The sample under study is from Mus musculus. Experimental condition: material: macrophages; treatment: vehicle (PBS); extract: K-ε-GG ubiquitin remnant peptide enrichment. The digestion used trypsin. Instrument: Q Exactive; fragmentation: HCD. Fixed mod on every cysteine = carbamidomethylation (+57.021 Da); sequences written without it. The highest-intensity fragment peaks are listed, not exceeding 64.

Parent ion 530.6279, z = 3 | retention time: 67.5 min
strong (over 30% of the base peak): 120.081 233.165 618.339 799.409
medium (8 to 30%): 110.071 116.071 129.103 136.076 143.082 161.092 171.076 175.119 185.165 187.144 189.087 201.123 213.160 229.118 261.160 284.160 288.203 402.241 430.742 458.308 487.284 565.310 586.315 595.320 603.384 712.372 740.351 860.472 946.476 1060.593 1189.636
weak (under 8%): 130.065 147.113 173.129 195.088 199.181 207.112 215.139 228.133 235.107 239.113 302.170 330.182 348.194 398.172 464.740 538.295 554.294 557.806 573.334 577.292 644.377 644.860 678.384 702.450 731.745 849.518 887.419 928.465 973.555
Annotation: y1+ +R = 175.119 | y2+ +L = 288.203 | y4+ +GL = 458.308 | y5+ +C = 618.339 | y6+ +K[GG] = 860.472 | y6++ = 430.742 | y7+ +L = 973.555 | y7++ = 487.284 | y8+ +S = 1060.593 | y9+ +E = 1189.636 | y9++ = 595.320 | y10++ +V = 644.860 | b2+ +ST = 189.087 | b3+ +L = 302.170 | y9-H2O++ = 586.315 | b2-H2O+ = 171.076 | b3-H2O+ = 284.160 | a2+ = 161.092
Best hit: STLVESLK[GG]CGLLR
How sure: high
Molecular formula: C67H120N20O22S; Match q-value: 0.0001; Protein match: Death-associated protein kinase 1 (Dapk1, Q80YE7); Organism: Mus musculus